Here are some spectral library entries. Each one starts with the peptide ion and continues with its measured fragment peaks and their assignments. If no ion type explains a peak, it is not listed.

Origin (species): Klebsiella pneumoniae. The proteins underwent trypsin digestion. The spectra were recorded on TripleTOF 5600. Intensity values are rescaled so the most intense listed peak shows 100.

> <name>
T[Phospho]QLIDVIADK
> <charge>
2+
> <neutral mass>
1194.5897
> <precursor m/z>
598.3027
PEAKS
(84.045,51.26) "imm. Q-NH3"
(84.081,50.95) "imm. K-NH3"
(86.097,100.00) "imm. L/I"
(101.071,54.76) "imm. Q"
(129.102,46.98) "y1-H2O"
(130.086,32.27) "y1-NH3"
(147.113,38.35) "y1"
(212.103,70.31) "b2-H3PO4"
(262.139,28.62) "y2"
(325.187,86.48) "b3-H3PO4"
(328.187,23.35) "int(IDV)"
(333.177,38.89) "y3"
(342.202,9.64) "int(LID)"
(399.225,10.15) "int(DVIA)"
(441.271,10.02) "int(LIDV)"
(446.262,22.44) "y4"
(545.328,16.69) "y5"
(549.314,12.58) "parent-H3PO4(2+)"
(652.368,13.63) "b6-H3PO4"
(660.356,32.24) "y6"
(773.441,34.92) "y7"
(886.527,13.32) "y8"
Certainty: very strong, 99%

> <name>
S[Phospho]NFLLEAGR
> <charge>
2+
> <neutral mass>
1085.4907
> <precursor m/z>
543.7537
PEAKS
(84.045,18.66) "imm. E-H2O"
(86.097,100.00) "imm. L/I"
(87.056,7.57) "imm. N"
(102.055,9.74) "imm. E"
(120.081,36.15) "imm. F"
(158.093,4.56) "y1-NH3"
(175.119,22.03) "y1"
(184.072,15.34) "b2-H3PO4"
(232.141,7.17) "y2"
(243.133,3.85) "int(LE)"
(282.048,8.94) "b2"
(303.178,24.15) "y3"
(331.140,39.49) "b3-H3PO4"
(429.118,7.95) "b3"
(432.220,23.51) "y4"
(658.388,33.25) "y6"
Certainty: very strong, 99%